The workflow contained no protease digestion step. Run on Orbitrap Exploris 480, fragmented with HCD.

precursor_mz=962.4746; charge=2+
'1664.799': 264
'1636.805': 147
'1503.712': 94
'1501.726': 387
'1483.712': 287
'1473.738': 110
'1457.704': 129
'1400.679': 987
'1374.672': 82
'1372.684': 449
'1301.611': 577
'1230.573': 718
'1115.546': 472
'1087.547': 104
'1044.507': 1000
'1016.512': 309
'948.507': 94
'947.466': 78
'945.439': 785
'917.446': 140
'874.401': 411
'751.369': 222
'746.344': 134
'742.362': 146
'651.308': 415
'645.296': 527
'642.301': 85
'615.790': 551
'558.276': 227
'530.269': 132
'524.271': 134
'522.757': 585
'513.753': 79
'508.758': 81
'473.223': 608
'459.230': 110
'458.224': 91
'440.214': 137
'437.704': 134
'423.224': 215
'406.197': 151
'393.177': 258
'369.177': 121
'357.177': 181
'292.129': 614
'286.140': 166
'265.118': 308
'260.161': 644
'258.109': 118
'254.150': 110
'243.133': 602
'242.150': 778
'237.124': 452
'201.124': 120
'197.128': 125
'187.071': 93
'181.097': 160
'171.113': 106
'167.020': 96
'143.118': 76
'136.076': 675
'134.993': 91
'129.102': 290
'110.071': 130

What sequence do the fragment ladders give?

Precursor m/z 962.4746 at 2+ works out to 1922.935 Da neutral mass.

y ions, from the C-terminus, starting at water plus a proton (19.018):
y2 260.161: +241.143 = possibly L/I + Q (order not shown)
y3 423.224: +163.063 = Y
y4 524.271: +101.047 = T
The whole peptide (MH+) lies 1399.67 above the last y ion, matching residues not identified by this step

b ions, from the N-terminus, starting at a proton (1.007):
b? 459.230: +458.223 = residues not identified by this step
b? 530.269: +71.039 = A
b? 645.296: +115.027 = D
b? 746.344: +101.048 = T
b? 874.401: +128.057 = Q
b? 945.439: +71.038 = A
b? 1044.507: +99.068 = V
b? 1115.546: +71.039 = A
b? 1230.573: +115.027 = D
b? 1301.611: +71.038 = A
b? 1400.679: +99.068 = V
b? 1501.726: +101.047 = T
b? 1664.799: +163.073 = Y
Final b -> MH+ less water: 241.13 = possibly L/I + Q (order not shown)

Result: [458.223 Da]ADTQAVADAVTY[241.143 Da], incomplete where a mass is shown.

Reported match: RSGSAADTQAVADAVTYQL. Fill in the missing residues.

458.223 = RSGSA (calculated 458.224)
241.143 = QL (calculated 241.143)
Its calculated mass is 1922.933 Da, and the precursor gives 1922.935.

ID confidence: firm
Identified fragments: 136.076 is imm Y, 143.118 is internal AV-28, 171.113 is internal AV, 187.071 is internal AD, 201.124 is internal VT, 237.124 is internal TY-28, 242.150 is y2-18, 243.133 is y2-17, 258.109 is internal AAD, 260.161 is y2, 265.118 is internal TY, 286.140 is internal VAD, 292.129 is internal YQ, 357.177 is internal AVAD, 393.177 is internal TYQ, 406.197 is y3-17, 423.224 is y3, 437.704 is b9(2+), 459.230 is b5, 473.223 is b10(2+), 513.753 is b11-18(2+), 522.757 is b11(2+), 524.271 is y4, 530.269 is b6, 558.276 is b12(2+), 615.790 is b13(2+), 642.301 is b14-18(2+), 645.296 is b7, 651.308 is b14(2+), 742.362 is b16-18(2+), 746.344 is b8, 751.369 is b16(2+), 874.401 is b9, 917.446 is a10, 945.439 is b10, 1016.512 is a11, 1044.507 is b11, 1087.547 is a12, 1115.546 is b12, 1230.573 is b13, 1301.611 is b14, 1372.684 is a15, 1400.679 is b15, 1473.738 is a16, 1483.712 is b16-18, 1501.726 is b16, 1664.799 is b17